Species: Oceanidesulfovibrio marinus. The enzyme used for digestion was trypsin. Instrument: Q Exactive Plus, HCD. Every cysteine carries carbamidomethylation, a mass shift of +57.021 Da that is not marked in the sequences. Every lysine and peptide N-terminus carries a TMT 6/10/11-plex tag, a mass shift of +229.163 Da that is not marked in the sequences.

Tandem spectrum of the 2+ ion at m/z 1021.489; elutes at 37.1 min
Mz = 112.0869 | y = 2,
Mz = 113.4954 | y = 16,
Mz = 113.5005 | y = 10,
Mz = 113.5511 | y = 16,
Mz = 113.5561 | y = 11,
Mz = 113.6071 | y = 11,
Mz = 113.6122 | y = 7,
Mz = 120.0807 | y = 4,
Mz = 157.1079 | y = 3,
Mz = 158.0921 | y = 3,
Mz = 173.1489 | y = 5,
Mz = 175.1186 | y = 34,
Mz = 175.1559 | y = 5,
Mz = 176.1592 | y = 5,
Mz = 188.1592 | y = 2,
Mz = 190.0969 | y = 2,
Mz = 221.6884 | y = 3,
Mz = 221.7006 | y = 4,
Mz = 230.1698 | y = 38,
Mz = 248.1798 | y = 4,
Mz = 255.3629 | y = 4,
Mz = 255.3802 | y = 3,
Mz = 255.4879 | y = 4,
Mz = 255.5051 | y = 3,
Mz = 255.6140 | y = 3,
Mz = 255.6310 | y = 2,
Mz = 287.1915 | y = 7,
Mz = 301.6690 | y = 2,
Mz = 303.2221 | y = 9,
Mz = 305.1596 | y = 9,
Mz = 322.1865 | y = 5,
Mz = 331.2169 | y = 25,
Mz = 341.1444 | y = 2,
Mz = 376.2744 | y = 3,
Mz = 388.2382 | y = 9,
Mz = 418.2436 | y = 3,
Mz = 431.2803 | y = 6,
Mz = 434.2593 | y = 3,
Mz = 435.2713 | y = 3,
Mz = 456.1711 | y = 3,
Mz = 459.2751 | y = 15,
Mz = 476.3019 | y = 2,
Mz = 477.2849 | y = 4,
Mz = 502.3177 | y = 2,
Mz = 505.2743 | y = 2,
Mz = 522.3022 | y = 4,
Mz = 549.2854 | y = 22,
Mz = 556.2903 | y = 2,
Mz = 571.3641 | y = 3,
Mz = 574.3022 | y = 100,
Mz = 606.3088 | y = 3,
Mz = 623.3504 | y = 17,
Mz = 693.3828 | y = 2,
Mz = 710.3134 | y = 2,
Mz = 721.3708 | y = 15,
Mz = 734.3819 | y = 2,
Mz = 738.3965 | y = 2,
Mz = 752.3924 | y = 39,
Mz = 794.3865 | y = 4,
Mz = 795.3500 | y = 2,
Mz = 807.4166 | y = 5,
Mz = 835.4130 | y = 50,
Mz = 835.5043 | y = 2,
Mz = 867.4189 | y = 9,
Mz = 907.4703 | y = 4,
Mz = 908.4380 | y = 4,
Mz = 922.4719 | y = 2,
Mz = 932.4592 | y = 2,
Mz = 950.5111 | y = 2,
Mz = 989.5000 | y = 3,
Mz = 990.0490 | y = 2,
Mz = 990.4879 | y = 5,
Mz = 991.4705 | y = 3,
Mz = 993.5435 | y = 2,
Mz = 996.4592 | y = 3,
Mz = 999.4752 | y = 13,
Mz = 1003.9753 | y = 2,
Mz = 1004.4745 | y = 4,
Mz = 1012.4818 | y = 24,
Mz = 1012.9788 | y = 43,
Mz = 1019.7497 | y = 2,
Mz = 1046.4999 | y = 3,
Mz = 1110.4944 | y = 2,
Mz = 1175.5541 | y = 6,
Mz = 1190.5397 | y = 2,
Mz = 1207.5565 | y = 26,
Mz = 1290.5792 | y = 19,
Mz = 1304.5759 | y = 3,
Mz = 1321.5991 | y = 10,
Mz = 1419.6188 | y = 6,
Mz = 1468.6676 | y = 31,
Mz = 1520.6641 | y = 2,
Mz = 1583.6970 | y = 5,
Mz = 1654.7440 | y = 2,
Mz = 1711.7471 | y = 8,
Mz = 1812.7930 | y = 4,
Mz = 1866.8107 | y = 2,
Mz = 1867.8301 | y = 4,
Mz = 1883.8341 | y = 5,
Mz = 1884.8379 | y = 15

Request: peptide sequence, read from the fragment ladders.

The precursor sits at m/z 1021.489 with charge 2+, so the neutral mass is 2040.963 Da.

From a start of water plus a proton (19.018), the y ions read from the C-terminal end:
y1 175.1186: +156.1008 = R
y2 322.1865: +147.0679 = F
y3 435.2713: +113.0848 = L/I
y4 522.3022: +87.0309 = S
y5 623.3504: +101.0482 = T
y6 752.3924: +129.0420 = E
y7 867.4189: +115.0265 = D
y8 996.4592: +129.0403 = E
y9 1110.4944: +114.0352 = N
y10 1207.5565: +97.0621 = P
y11 1321.5991: +114.0426 = N
y12 1468.6676: +147.0685 = F
y13 1583.6970: +115.0294 = D
y14 1654.7440: +71.0470 = A
y15 1711.7471: +57.0031 = G
Mass difference, last y ion to MH+: 330.22 = T with the terminal +229.16

Starting from a proton (1.007), the b series reads from the N-terminus:
b1 331.2169: +330.2096 = T with the terminal +229.16
b2 388.2382: +57.0213 = G
b3 459.2751: +71.0369 = A
b4 574.3022: +115.0271 = D
b5 721.3708: +147.0686 = F
b6 835.4130: +114.0422 = N
b7 932.4592: +97.0462 = P
b8 1046.4999: +114.0407 = N
b9 1175.5541: +129.0542 = E
b10 1290.5792: +115.0251 = D
b11 1419.6188: +129.0396 = E
b12 1520.6641: +101.0453 = T

Peptide: TGADFNPNEDETSLFR | calculated mass: 2040.959 Da. The mass differences alone cannot distinguish L from I.

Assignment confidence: confident
Fragment assignments: 112.0869 = imm. R-NH3, 120.0807 = imm. F, 157.1079 = y1-H2O, 158.0921 = y1-NH3, 175.1186 = y1, 230.1698 = tag ion, 303.2221 = a1, 305.1596 = y2-NH3, 322.1865 = y2, 331.2169 = b1, 341.1444 = int(PNE), 388.2382 = b2, 418.2436 = y3-NH3, 431.2803 = a3, 435.2713 = y3, 456.1711 = int(PNED), 459.2751 = b3, 505.2743 = y4-NH3, 522.3022 = y4, 556.2903 = b4-H2O, 574.3022 = b4, 623.3504 = y5, 721.3708 = b5, 734.3819 = y6-H2O, 752.3924 = y6, 807.4166 = a6, 835.4130 = b6, 867.4189 = y7, 932.4592 = b7, 996.4592 = y8, 1012.4818 = parent-H2O^2+, 1012.9788 = parent-NH3^2+, 1046.4999 = b8, 1110.4944 = y9, 1175.5541 = b9, 1190.5397 = y10-NH3, 1207.5565 = y10, 1290.5792 = b10, 1304.5759 = y11-NH3, 1321.5991 = y11, 1419.6188 = b11, 1468.6676 = y12, 1520.6641 = b12, 1583.6970 = y13, 1654.7440 = y14, 1711.7471 = y15